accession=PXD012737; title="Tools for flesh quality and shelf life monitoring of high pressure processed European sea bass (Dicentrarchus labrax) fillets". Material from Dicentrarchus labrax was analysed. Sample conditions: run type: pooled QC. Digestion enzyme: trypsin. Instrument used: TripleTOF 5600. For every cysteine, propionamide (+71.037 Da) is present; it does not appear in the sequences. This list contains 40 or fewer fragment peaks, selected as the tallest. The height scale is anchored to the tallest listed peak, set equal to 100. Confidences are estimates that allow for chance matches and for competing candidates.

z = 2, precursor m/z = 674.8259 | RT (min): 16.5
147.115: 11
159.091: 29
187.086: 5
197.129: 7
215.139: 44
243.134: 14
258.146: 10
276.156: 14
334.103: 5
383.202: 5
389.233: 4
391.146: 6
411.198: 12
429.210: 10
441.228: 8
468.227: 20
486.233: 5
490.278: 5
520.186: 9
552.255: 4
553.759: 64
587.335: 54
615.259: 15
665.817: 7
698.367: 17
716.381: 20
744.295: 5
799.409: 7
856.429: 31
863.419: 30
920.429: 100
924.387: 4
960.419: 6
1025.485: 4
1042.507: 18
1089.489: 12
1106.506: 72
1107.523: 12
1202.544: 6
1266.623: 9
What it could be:
1. EIWGM[Oxidation]EPTLEK, probability 99%
Modifications: oxidation on M5; Calculated monoisotopic mass: 1347.6381 Da; Observed mass: 1347.637 Da; Stretches of unproven order: E1-I2
Fragment annotation: 147.115 -> y1, 159.091 -> imm(W), 215.139 -> a2, 243.134 -> b2, 258.146 -> y2-H2O, 276.156 -> y2, 389.233 -> y3, 391.146 -> int(WGM[Oxidation]), 411.198 -> b3-H2O, 429.210 -> b3, 468.227 -> b4-H2O, 486.233 -> b4, 490.278 -> y4, 520.186 -> int(WGM[Oxidation]E), 553.759 -> y9^2+, 587.335 -> y5, 615.259 -> b5-H2O, 665.817 -> p-H2O^2+, 698.367 -> y6-H2O, 716.381 -> y6, 744.295 -> b6-H2O, 863.419 -> y7, 920.429 -> y8, 960.419 -> b8, 1089.489 -> y9-NH3, 1106.506 -> y9, 1202.544 -> b10